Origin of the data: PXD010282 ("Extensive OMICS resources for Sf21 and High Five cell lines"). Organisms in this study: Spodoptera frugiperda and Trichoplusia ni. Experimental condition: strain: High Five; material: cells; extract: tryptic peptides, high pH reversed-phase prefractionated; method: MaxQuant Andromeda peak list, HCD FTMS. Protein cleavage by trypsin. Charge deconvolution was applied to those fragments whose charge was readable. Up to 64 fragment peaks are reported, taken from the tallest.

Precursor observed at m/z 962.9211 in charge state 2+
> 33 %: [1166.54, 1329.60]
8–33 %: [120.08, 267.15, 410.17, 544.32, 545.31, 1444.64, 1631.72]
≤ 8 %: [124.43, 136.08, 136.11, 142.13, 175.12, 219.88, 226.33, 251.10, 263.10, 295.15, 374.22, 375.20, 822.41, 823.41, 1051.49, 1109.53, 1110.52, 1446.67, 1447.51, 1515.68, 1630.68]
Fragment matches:
imm(F): 120.08
imm(Y): 136.08
y1+: 175.12
int FD: 263.10
a2+: 267.15
b2+: 295.15
y3+: 374.22
b3+: 410.17
y5+: 544.32
y7+: 822.41
y10+: 1109.53
y11+: 1166.54
y13+: 1444.64
y14+: 1515.68
Best match: FFDAN[Deamidated]YGGTEYDAVAQR
Certainty: high
Lower-ranked matches: none in contention
Chemical formula: C86H117N21O30
Precursor error: +0.1 ppm
Backbone bonds with an ion: 9 of 16
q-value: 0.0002
Measured neutral mass: 1923.828 Da